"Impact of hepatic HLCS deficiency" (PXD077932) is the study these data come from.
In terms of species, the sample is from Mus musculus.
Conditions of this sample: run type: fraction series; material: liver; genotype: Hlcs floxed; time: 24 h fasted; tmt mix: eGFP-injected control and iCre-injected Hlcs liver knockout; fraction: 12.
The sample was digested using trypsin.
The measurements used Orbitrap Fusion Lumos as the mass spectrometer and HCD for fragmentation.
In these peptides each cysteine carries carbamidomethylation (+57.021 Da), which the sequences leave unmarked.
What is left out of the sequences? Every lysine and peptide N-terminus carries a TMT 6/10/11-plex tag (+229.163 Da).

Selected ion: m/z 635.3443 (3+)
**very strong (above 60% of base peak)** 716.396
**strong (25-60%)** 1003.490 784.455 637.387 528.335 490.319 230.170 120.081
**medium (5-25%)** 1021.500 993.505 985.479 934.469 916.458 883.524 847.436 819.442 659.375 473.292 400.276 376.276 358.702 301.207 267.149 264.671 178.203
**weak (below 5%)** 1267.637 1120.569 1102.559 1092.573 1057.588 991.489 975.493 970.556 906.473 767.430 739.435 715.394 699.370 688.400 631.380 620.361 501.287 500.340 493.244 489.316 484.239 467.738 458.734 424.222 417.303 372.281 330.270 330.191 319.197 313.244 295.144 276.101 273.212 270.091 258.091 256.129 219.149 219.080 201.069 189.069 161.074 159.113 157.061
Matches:
  AVQMGMSSVFFNK (near certain, 99%)
Mods: only the fixed ones
Formula: C80[13C]8H140N18[15N]2O22S2
Explained intensity: 89%
Cleavages seen: 12 of 12
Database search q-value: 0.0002
Taxon: Mus musculus
Observed mass: 1903.011 Da
Order taken from the database: none
Peak identities: immonium F 120.081 | internal MG-CO 161.074 | internal MG 189.069 | internal MS-H2O 201.069 | internal MS 219.080 | intact tag 230.170 | internal GMS-H2O 258.091 | internal FF-CO 267.149 | a1 273.212 | internal GMS 276.101 | internal FF 295.144 | b1 301.207 | y3 2+ 319.197 | a2 372.281 | y1 376.276 | b2 400.276 | y2-NH3 473.292 | y2 490.319 | a3 500.340 | b3 528.335 | y3-NH3 620.361 | a4 631.380 | y3 637.387 | b4 659.375 | a5 688.400 | b5-NH3 699.370 | b5 716.396 | y4-NH3 767.430 | y4 784.455 | a6 819.442 | b6 847.436 | y5 883.524 | a7 906.473 | b7-H2O 916.458 | b7 934.469 | y6 970.556 | a8 993.505 | b8-H2O 1003.490 | b8 1021.500 | y7 1057.588 | a9 1092.573 | b9-H2O 1102.559 | b9 1120.569 | b10 1267.637